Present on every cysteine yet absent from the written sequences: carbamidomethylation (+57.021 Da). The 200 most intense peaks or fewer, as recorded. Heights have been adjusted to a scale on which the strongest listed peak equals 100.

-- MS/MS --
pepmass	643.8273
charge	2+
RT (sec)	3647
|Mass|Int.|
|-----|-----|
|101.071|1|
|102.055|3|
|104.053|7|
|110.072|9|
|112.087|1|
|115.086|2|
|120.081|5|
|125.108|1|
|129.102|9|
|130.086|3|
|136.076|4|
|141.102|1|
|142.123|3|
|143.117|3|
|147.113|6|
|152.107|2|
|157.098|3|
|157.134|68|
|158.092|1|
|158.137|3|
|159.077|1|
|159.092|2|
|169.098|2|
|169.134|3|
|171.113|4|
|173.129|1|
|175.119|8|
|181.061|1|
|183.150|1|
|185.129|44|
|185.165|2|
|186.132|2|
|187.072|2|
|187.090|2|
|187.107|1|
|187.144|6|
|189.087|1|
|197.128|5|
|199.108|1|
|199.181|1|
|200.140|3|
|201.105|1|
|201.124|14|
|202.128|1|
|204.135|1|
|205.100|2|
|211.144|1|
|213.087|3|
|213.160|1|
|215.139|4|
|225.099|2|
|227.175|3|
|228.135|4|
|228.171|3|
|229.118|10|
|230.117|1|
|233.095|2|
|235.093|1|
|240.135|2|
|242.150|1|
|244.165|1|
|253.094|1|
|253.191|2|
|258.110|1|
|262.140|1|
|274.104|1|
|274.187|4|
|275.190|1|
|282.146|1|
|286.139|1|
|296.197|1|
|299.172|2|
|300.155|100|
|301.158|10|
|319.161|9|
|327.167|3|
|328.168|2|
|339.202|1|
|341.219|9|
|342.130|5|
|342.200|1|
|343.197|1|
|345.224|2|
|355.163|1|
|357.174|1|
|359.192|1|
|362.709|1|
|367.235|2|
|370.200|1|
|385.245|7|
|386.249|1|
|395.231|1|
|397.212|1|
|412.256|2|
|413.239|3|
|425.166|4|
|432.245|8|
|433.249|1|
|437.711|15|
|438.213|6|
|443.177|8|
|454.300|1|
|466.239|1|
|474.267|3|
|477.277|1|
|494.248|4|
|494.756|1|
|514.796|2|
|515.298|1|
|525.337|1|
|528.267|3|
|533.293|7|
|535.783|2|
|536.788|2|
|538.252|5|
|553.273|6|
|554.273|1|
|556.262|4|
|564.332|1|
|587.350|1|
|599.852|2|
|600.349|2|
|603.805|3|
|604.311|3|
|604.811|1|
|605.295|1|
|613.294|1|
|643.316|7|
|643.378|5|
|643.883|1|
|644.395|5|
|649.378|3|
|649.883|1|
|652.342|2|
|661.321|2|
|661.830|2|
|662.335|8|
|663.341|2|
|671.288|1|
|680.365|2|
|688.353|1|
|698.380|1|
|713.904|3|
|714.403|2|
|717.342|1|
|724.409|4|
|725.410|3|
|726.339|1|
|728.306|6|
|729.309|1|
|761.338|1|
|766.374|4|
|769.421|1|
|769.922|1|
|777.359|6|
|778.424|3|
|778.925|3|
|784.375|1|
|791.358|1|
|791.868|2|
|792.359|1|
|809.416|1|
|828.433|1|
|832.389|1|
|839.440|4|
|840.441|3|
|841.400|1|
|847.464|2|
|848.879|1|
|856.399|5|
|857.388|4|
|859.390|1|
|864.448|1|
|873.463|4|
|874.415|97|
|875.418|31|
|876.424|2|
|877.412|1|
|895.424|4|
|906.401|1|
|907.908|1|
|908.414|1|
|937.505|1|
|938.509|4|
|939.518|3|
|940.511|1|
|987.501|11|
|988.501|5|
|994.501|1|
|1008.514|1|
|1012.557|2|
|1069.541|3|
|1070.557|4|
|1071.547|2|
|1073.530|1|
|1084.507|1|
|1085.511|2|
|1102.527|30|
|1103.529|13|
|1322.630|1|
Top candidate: ALDLPDETIGDK
ID confidence: confident, 99%
Mods: none | Theoretical neutral mass: 1285.6402 Da | Matched intensity: 67% | Precursor neutral mass: 1285.640 Da | Specificity: one end was not made by the enzyme
Identified fragments:
mz,ion
147.113,y1
262.140,y2
319.161,y3
432.245,y4
533.293,y5
662.335,y6
777.359,y7
874.415,y8
437.711,y8(2+)
987.501,y9
494.248,y9(2+)
1102.527,y10
185.129,b2
300.155,b3
413.239,b4
129.102,y1-H2O
130.086,y1-NH3
856.399,y8-H2O
857.388,y8-NH3
1084.507,y10-H2O
282.146,b3-H2O
395.231,b4-H2O
157.134,a2
385.245,a4
143.117,internal IG-CO
171.113,internal IG
183.150,internal LP-CO
187.144,internal TI-CO
197.128,internal TI-H2O
201.124,internal LD-CO
211.144,internal LP
213.087,internal PD
215.139,internal TI
229.118,internal LD
286.139,internal IGD
342.130,internal PDE
342.200,internal LDL
443.177,internal PDET
556.262,internal PDETI
102.055,immonium E
158.137,a2 iso1
186.132,b2 iso1
202.128,internal LD-CO iso1
301.158,b3 iso1
386.249,a4 iso1
433.249,y4 iso1
438.213,y8(2+) iso1
663.341,y6 iso1
875.418,y8 iso1
876.424,y8 iso2
988.501,y9 iso1
1103.529,y10 iso1

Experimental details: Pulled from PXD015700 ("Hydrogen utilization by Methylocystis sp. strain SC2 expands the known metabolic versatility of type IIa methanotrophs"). In terms of species, the sample is from Methylocystis hydrogenophila. Protein digestion was performed with trypsin. Note that the instrument was Q Exactive.